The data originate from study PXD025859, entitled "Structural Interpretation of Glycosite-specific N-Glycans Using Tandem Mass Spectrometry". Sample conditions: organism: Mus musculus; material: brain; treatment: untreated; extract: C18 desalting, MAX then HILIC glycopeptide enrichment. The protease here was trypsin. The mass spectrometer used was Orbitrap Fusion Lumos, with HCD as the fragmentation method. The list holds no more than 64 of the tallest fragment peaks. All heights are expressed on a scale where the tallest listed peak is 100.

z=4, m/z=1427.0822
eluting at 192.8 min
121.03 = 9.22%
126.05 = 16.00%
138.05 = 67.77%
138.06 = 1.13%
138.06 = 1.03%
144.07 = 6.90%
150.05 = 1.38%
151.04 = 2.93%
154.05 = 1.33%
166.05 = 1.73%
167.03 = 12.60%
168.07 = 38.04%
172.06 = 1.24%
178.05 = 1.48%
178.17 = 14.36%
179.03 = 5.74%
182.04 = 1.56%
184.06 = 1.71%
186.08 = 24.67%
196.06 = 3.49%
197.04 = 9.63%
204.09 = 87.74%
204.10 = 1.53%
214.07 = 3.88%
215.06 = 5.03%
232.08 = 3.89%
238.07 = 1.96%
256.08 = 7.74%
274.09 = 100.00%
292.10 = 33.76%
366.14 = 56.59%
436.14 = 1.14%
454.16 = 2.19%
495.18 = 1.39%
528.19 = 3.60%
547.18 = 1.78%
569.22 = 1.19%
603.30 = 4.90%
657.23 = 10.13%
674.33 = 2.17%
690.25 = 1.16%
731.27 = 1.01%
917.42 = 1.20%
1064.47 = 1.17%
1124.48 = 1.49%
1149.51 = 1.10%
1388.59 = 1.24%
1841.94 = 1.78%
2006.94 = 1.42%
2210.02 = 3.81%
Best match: AVISMLNETMNEAPEETK, glycosylated (about 3697 Da of glycan, composition uncertain), taking the precursor as the M+1 isotope peak (confidence 0.90)
Observed mass: 5704.300 Da
Matched peaks: 138.05 = oxonium HexNAc fragment, 144.07 = oxonium HexNAc fragment, 168.07 = oxonium HexNAc-2H2O, 186.08 = oxonium HexNAc-H2O, 204.09 = oxonium HexNAc, 274.09 = oxonium NeuAc-H2O, 292.10 = oxonium NeuAc, 366.14 = oxonium HexHexNAc, 528.19 = oxonium Hex2HexNAc, 603.30 = y5, 657.23 = oxonium HexHexNAcNeuAc, 674.33 = y6, 917.42 = y8, 1149.51 = y10, 2006.94 = Y0, 2210.02 = Y1